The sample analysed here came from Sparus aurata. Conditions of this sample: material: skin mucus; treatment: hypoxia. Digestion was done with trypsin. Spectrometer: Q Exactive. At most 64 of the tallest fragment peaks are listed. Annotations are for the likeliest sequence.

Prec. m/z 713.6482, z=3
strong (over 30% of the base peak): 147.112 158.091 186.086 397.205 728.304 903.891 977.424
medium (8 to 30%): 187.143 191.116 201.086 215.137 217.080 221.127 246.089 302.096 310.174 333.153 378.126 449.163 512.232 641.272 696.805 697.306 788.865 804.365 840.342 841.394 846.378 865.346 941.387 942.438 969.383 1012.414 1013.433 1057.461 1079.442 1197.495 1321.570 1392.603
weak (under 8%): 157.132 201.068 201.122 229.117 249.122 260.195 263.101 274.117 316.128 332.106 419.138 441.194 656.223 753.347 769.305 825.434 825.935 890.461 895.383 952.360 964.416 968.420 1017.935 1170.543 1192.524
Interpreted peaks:
ion	m/z
y1 +K	147.112
y2 +Y	310.174
y3 +S	397.205
y4 +D	512.232
y5 +E	641.272
y6 +S	728.304
y7 +L	841.394
y8 +T	942.438
y9 +D	1057.461
y10 +L	1170.543
y11 +E(+21.98)	1321.570
y12 +A	1392.603
y12^2+	696.805
y13^2+ +I	753.347
y14^2+ +A	788.865
y15^2+ +D	846.378
y16^2+ +D	903.891
y17^2+ +F	977.424
b2 +NA	186.086
b3 +F	333.153
b9	969.383
b11 +LD	1197.495
y16-NH3^2+	895.383
y17-H2O^2+	968.420
b3-NH3	316.128
b9-NH3	952.360
a2	158.091
a9	941.387
int TL-CO	187.143
int LS	201.122
int TL	215.137
int DT	217.080
int LD	229.117
int FD	263.101
int DDA	302.096
int SED	332.106
int FDD	378.126
int SEDS	419.138
int AFDD	449.163
y12^2+ 13C	697.306
What it could be:
1. NAFDDAIAELDTLSEDSYK, carrying a sodium ion in place of a proton (+21.982 Da) at an undetermined site [90%]
Taxon: Sparus aurata
Observed mass: 2137.923 Da